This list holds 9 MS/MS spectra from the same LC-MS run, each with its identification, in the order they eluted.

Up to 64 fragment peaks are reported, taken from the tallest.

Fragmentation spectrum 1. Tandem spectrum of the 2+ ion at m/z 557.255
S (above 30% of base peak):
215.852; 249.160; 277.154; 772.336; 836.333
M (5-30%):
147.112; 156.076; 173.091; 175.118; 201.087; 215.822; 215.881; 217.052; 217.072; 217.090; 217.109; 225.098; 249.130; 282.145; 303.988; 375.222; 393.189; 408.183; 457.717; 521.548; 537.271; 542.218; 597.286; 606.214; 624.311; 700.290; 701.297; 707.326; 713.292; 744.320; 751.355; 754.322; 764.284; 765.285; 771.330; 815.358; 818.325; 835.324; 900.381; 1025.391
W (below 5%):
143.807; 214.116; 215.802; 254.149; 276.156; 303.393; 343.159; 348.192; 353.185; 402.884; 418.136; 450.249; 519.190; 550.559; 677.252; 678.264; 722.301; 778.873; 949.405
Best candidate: VNEM[Oxidation]SSFQR
Estimated probability: 0.90
Cleavages seen: 6 of 8 | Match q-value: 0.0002 | Neutral mass: 1112.495 Da
Marked peaks:
  175.118 y1
  214.116 b2
  343.159 b3
  450.249 y3
  537.271 y4
  624.311 y5
  754.322 y6-NH3
  771.330 y6
  900.381 y7

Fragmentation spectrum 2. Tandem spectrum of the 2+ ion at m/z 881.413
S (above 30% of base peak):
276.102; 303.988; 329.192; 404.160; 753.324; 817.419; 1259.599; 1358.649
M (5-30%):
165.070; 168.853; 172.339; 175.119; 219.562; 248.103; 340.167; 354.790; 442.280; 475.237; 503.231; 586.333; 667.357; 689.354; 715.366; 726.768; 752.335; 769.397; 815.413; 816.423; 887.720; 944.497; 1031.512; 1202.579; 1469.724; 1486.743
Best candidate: M[Oxidation]QQVGGNSQTEGSLPGR
Estimated probability: 0.99
Cleavages seen: 11 of 16 | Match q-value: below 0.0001 | Neutral mass: 1760.811 Da
Marked peaks:
  175.119 y1
  248.103 a2
  276.102 b2
  329.192 y3
  404.160 b3
  442.280 y4
  475.237 a4
  503.231 b4
  586.333 y6
  715.366 y7
  816.423 y8
  1031.512 y10
  1202.579 y12
  1259.599 y13
  1486.743 y15

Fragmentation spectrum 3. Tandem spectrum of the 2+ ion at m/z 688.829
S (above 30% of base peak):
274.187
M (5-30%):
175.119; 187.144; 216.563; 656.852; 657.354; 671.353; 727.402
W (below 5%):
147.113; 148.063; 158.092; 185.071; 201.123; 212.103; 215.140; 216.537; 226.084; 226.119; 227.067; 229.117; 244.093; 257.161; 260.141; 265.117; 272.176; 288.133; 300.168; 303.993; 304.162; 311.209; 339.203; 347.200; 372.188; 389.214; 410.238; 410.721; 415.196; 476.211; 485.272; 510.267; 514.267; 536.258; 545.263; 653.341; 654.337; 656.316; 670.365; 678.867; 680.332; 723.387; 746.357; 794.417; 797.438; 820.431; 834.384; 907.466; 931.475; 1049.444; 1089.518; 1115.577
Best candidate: TWPGTVDTDTAGR
Estimated probability: 0.90
Cleavages seen: 2 of 12 | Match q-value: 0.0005 | Neutral mass: 1375.643 Da
Marked peaks:
  158.092 y1-NH3
  175.119 y1
  260.141 a2
  288.133 b2
  536.258 y11-H2O²⁺
  545.263 y11²⁺
  1089.518 y11

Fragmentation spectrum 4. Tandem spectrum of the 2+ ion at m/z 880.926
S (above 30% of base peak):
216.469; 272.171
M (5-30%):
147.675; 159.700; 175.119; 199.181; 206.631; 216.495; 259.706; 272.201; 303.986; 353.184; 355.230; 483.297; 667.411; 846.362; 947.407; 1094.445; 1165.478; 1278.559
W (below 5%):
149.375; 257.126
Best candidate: LLQQLAM[Oxidation]TGSEEGDPR
Estimated probability: 0.99
Cleavages seen: 8 of 15 | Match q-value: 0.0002 | Neutral mass: 1759.837 Da
Marked peaks:
  175.119 y1
  199.181 a2
  257.126 int QQ
  272.171 y2
  355.230 b3
  483.297 b4
  667.411 b6
  846.362 y8
  947.407 y9
  1094.445 y10
  1165.478 y11
  1278.559 y12

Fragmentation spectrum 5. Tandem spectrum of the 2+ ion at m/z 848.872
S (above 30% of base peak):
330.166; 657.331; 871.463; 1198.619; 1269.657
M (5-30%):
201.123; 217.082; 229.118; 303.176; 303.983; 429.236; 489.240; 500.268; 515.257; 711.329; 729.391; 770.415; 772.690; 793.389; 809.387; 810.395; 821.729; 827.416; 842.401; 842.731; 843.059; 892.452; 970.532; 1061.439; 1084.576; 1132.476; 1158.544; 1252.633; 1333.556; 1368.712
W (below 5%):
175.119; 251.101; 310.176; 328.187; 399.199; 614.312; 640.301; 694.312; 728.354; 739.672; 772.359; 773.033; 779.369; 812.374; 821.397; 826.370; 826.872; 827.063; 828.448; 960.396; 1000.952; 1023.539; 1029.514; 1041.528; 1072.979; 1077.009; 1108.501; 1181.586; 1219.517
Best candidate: YSINSATFDDSGEYK
Estimated probability: 0.90
Cleavages seen: 7 of 14 | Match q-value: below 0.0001 | Neutral mass: 1695.729 Da
Marked peaks:
  251.101 b2
  310.176 y2
  960.396 y8
  1061.439 y9
  1132.476 y10
  1219.517 y11
  1333.556 y12
Likely interfering peptide: SELVANNVTLPAGEQR/2 at m/z 849.45, with y1 175.119, b2 217.082, y2 303.176, b3 330.166, b4 429.236, y4 489.240, b5 500.268, b6 614.312, y6 657.331, b7 728.354, y7 770.415, y8 871.463, y9 970.532, y10 1084.576, y11 1198.619, y12 1269.657

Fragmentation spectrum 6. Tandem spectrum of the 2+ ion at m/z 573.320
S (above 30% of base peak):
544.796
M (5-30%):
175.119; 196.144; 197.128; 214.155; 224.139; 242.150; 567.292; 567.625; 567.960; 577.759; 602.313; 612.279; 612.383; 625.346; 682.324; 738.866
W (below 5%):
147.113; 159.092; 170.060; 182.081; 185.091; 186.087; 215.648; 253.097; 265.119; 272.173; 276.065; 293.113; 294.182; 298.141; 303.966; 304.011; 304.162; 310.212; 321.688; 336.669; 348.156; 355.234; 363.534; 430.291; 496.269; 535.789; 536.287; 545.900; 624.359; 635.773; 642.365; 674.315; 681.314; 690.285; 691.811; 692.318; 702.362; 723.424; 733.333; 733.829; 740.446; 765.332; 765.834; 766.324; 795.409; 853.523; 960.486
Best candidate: EYIQPVQLR
Estimated probability: 0.90
Cleavages seen: 4 of 8 | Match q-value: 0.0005 | Neutral mass: 1144.625 Da
Marked peaks:
  175.119 y1
  265.119 a2
  293.113 b2
  612.383 y5
  740.446 y6
  853.523 y7

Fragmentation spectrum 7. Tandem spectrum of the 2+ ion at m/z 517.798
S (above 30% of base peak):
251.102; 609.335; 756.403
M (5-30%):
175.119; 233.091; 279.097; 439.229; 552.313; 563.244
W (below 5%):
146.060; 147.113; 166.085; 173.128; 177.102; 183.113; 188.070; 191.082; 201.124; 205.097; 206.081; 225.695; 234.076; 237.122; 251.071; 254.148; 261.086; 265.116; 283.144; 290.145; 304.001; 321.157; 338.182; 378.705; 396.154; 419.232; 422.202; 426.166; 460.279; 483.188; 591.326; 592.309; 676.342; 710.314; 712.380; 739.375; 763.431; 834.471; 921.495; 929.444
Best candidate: LSAGFVEALK
Estimated probability: 0.90
Cleavages seen: 5 of 9 | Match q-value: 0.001 | Neutral mass: 1033.581 Da
Marked peaks:
  147.113 y1
  173.128 a2
  183.113 b2-H2O
  201.124 b2
  254.148 b3-H2O
  460.279 y4
  763.431 y7
  834.471 y8
  921.495 y9
Likely interfering peptide: DYFGLTYR/2 at m/z 517.75, with y1 175.119, b2 279.097, y2 338.182, b3 426.166, y3 439.229, b4 483.188, y4 552.313, y5 609.335, y6 756.403

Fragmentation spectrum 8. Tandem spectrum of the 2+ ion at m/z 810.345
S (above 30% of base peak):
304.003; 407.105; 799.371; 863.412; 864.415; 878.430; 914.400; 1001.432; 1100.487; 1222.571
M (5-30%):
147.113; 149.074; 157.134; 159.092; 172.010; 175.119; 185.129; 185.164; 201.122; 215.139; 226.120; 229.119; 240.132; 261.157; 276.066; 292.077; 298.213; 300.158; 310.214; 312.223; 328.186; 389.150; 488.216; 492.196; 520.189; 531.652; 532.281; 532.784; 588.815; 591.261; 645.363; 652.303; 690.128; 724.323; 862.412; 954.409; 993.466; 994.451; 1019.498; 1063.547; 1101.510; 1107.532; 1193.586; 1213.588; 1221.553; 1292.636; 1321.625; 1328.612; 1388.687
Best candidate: MC[Carbamidomethyl]DLVSDFGGFSER
Estimated probability: 0.99
Cleavages seen: 8 of 13 | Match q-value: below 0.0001 | Neutral mass: 1618.675 Da
Marked peaks:
  175.119 y1
  292.077 b2
  328.186 int DLV
  389.150 int C[Carbamidomethyl]DL
  407.105 b3
  488.216 int C[Carbamidomethyl]DLV
  492.196 a4
  520.189 b4
  652.303 y6
  799.371 y7
  914.400 y8
  1001.432 y9
  1213.588 y11
  1328.612 y12

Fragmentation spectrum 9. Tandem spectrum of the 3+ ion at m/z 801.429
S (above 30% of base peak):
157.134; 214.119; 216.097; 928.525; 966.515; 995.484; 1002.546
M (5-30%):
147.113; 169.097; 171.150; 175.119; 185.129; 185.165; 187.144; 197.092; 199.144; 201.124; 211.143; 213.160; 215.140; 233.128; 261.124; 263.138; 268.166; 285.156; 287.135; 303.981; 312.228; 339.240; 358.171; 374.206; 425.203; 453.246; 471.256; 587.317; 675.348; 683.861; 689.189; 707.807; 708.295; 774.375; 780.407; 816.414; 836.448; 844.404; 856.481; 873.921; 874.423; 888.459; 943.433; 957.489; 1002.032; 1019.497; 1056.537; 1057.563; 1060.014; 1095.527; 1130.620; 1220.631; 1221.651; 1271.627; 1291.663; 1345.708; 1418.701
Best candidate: ALSQAPYLGGVGSAGTALLHIYDK
Estimated probability: 0.90
Cleavages seen: 8 of 23 | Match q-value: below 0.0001 | Neutral mass: 2401.265 Da
Marked peaks:
  147.113 y1
  157.134 a2
  185.129 b2
  214.119 int GGV
  216.097 int GSA
  287.135 int SQA
  374.206 int PYL
  425.203 y3
  453.246 b5-H2O
  471.256 b5
  587.317 int PYLGGV
  675.348 y5
  966.515 y19²⁺
  1002.032 y20²⁺
  1057.563 b11
  1130.620 y10
  1345.708 y13

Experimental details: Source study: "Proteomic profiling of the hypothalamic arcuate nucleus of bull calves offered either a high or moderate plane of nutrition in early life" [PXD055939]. organism=Bos taurus. Tissue homogenised with beads, protein extracted and digested with the PreOmics iST kit; peptides in 3% acetonitrile/0.1% formic acid analysed by label-free nanoLC-MS/MS on an M-Class UPLC coupled to a Q Exactive HF-X; MaxQuant/Andromeda search. Sample details: material: hypothalamic arcuate nucleus. The enzyme used for digestion was trypsin. Fragmentation was carried out by HCD.